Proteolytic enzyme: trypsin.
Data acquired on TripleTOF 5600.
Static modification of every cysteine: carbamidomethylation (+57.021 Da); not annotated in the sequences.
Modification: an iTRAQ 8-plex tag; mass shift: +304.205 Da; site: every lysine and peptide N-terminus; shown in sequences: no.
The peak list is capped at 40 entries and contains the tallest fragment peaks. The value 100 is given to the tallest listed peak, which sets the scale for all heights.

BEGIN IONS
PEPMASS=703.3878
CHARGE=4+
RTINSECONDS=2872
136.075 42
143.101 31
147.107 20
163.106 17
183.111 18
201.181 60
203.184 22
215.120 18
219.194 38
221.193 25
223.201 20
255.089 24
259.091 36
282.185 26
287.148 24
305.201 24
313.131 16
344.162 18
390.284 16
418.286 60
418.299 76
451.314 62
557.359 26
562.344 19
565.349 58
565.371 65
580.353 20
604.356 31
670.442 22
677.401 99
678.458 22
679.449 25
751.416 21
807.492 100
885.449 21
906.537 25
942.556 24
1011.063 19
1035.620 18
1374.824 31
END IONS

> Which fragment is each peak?
451.314  y1 +K
580.353  y2 +E
677.401  y3 +P
1374.824  y9
418.299  b1 +L
565.371  b2 +F
678.458  b3 +L
807.492  b4 +E
1035.620  b6 +VE
1011.063  b15²⁺
562.344  y2-H2O

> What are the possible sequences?
LFLEVETGQDFRPIALPEK (0.99)